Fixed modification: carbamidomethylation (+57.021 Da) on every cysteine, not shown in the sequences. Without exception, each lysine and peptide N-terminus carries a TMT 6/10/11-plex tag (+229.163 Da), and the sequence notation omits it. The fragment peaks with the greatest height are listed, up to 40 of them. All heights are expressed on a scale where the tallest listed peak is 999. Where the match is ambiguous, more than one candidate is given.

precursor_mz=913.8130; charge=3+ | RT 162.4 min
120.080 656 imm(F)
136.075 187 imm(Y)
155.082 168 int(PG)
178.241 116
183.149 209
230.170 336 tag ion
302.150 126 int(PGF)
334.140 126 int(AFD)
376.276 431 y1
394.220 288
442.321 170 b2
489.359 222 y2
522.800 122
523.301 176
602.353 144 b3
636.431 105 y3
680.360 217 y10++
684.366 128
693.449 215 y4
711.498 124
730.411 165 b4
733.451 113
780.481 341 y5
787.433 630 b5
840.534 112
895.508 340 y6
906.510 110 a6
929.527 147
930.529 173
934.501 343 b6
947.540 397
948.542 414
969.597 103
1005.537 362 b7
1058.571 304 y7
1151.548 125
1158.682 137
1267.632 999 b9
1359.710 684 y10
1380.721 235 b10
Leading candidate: VLCQGFAFDIPGFYDSGFLK
How sure: 0.99
Calculated monoisotopic mass: 2738.4184 Da
Error: -0.4 ppm
Share of listed intensity explained: 73%
Bonds covered: 15 of 19
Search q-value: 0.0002
Protein: N-ribosyldihydronicotinamide:quinone dehydrogenase 2 (NQO2, A0ABI7XUE5)
Location: 172-191
Taxon: Felis catus
Measured neutral mass: 2738.417 Da

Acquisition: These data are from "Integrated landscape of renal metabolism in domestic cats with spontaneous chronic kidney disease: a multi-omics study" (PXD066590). Organism: Felis catus. Sample conditions: material: kidney medulla. Protease for the digest: trypsin. Instrument = Orbitrap Fusion Lumos.